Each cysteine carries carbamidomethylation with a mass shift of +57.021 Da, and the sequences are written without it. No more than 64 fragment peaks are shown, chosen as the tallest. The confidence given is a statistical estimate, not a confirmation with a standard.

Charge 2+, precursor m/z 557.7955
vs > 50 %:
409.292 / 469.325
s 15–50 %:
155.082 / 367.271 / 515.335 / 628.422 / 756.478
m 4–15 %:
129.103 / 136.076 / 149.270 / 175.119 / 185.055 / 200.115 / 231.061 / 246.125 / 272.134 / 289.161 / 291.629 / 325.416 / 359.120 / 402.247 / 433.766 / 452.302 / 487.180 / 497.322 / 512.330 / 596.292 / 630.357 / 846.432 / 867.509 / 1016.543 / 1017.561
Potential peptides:
* DDQQIIINR: 99%
Chemical formula: C46H79N15O17 | Monoisotopic mass: 1113.5778 Da | Matched intensity: 31% | Precursor neutral mass: 1113.576 Da
Ion assignments:
175.119	y1
231.061	b2
272.134	y2-NH3
289.161	y2
359.120	b3
402.247	y3
487.180	b4
497.322	y4-H2O
515.335	y4
628.422	y5
756.478	y6
867.509	y7-NH3

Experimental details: Sample conditions: organism: Nicotiana benthamiana. Digestion: trypsin. Tandem mass spectra were obtained on Orbitrap Exploris 480 by means of HCD fragmentation.